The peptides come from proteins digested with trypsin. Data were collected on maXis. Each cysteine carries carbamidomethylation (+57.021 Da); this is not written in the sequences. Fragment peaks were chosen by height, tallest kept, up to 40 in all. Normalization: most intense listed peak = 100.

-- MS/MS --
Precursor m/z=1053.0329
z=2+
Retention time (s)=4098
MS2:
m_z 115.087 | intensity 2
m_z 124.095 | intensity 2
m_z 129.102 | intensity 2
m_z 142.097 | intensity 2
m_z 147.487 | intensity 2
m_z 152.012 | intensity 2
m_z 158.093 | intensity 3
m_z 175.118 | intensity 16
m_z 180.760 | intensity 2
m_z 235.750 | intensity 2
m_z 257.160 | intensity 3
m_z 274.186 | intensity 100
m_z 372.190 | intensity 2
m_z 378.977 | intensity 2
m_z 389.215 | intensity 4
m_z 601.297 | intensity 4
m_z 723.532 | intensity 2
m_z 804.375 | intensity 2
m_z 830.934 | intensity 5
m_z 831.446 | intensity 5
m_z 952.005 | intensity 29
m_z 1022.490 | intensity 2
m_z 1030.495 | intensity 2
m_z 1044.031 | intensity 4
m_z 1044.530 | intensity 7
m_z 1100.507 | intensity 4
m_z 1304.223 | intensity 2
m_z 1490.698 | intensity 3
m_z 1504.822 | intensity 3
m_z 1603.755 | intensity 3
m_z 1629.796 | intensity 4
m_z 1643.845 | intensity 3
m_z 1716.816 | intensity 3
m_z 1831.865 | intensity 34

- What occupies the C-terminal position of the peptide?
  Arginine, i.e. R.

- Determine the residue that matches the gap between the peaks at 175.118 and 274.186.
  Taking the difference yields 99.068, in agreement with valine (V), residue mass 99.068.

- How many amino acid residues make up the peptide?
  It contains 17 residues.

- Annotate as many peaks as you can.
  158.093 [y1-NH3], 175.118 [y1], 257.160 [y2-NH3], 274.186 [y2], 372.190 [y3-NH3], 389.215 [y3], 601.297 [b5], 830.934 [y13^2+], 952.005 [y15^2+], 1044.031 [p-H2O^2+], 1044.530 [p-NH3^2+], 1100.507 [b9], 1490.698 [b12], 1603.755 [b13], 1643.845 [y13-NH3], 1831.865 [b15]

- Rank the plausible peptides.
  SDLERQNQEYQVLLDVR
Certainty: 99%